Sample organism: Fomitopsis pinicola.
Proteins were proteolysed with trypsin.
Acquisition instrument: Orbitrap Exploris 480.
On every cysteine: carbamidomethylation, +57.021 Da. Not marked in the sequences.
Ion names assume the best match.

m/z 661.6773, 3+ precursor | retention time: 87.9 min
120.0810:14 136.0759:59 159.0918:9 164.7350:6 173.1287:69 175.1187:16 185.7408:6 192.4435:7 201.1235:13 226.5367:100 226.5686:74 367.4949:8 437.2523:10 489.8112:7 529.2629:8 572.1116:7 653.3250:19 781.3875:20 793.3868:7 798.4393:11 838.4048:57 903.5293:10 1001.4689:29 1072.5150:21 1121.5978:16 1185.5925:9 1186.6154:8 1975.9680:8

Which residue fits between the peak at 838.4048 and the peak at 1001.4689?
The gap comes to 163.0641. The residue that fits is tyrosine (Y), residue mass 163.0633.

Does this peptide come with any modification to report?
None.

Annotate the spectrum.
136.0759 = Imm-Y, 173.1287 = a2, 175.1187 = y1, 201.1235 = b2, 437.2523 = y3, 529.2629 = b5, 653.3250 = y5, 781.3875 = y6, 798.4393 = b8, 838.4048 = y7, 1001.4689 = y8, 1072.5150 = y9, 1185.5925 = y10

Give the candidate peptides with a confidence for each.
SIEQALGVLAYGQSEYVR
Match confidence: secure, 99%

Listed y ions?
y1, y3, y5, y6, y7, y8, y9 and y10.